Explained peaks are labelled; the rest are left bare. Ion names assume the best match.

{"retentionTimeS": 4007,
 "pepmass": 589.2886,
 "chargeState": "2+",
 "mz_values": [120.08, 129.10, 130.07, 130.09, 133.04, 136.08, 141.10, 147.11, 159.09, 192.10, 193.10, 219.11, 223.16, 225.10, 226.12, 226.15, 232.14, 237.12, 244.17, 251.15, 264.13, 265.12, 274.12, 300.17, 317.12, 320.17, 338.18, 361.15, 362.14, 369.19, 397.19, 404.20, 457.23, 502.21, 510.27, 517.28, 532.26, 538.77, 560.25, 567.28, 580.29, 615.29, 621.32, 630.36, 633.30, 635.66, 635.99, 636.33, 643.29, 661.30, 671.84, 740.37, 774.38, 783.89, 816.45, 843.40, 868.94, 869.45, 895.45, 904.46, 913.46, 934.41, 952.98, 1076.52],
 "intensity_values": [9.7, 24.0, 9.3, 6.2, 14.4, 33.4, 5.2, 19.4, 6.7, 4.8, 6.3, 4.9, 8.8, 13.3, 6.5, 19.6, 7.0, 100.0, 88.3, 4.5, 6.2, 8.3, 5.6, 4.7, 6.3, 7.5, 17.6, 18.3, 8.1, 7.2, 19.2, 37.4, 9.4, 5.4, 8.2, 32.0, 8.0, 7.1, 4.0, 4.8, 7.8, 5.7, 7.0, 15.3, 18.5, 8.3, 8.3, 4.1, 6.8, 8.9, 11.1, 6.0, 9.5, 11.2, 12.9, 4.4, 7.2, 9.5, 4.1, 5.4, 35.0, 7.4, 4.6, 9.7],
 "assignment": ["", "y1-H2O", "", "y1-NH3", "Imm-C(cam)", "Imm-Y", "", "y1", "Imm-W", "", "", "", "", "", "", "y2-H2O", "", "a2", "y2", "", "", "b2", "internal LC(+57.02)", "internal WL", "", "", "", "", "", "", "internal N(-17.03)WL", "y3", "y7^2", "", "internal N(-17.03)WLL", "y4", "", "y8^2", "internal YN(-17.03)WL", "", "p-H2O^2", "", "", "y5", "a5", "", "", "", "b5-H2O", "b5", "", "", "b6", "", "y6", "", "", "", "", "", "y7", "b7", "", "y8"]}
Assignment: TYN(-17.03)WLLC(+57.02)PK - fairly high, 90%
Modifications: ammonia loss on N3 and carbamidomethylation on C7; Neutral mass: 1176.563 Da; Order taken from the database: none

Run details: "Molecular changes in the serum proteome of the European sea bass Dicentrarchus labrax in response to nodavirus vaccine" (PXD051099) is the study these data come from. The sample is from Dicentrarchus labrax. Sample details: material: blood serum. Protein digestion was performed with trypsin. Mass spectrometer: Orbitrap Exploris 480.